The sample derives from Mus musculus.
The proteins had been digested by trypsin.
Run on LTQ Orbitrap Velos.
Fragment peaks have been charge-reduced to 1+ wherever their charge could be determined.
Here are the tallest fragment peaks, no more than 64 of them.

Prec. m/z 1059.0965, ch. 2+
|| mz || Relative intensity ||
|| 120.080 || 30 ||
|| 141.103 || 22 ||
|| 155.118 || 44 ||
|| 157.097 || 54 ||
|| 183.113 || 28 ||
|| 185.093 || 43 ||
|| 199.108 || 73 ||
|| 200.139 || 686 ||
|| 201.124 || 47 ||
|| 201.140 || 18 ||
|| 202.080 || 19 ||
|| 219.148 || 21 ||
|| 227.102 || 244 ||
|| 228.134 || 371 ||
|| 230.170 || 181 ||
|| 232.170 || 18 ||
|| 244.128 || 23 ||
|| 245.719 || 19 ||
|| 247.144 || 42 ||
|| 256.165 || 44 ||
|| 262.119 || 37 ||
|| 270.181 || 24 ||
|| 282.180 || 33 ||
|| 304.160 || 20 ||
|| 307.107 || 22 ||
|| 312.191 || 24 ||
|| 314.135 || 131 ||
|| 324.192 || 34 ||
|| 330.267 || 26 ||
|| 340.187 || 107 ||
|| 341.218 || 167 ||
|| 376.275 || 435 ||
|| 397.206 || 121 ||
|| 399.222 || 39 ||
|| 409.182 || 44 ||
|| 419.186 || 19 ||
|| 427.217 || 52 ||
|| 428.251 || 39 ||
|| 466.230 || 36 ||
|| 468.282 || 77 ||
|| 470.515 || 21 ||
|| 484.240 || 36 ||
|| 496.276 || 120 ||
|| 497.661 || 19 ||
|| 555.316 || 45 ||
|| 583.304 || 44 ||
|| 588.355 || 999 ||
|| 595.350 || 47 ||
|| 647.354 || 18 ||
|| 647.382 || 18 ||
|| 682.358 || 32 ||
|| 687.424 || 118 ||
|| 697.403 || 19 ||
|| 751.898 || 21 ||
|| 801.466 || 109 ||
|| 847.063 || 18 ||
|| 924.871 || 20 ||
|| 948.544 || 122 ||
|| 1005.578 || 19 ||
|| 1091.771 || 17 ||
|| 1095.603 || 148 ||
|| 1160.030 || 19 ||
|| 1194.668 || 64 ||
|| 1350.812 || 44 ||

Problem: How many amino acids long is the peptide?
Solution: Residue count: 17.

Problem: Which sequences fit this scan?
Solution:
  NLISPELGVVFFNVPDK(tmt) | almost certain, 99%

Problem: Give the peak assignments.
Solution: 120.080 (immonium F), 157.097 (int. GV), 183.113 (int. IS-H2O), 185.093 (int. SP), 199.108 (int. PE-CO), 200.139 (a2), 201.124 (int. IS), 219.148 (int. VF-CO), 227.102 (int. PE), 228.134 (b2), 230.170 (tag ion), 247.144 (int. VF), 256.165 (int. GVV), 262.119 (int. FN), 270.181 (int. LGV), 314.135 (int. SPE), 324.192 (b3-NH3), 340.187 (int. PEL), 341.218 (b3), 376.275 (y1), 397.206 (int. PELG), 399.222 (int. ELGV), 427.217 (int. ISPE), 428.251 (b4), 496.276 (int. PELGV), 588.355 (y3), 687.424 (y4), 801.466 (y5), 1095.603 (y7), 1194.668 (y8)

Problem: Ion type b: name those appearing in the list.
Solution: b2, b3 and b4.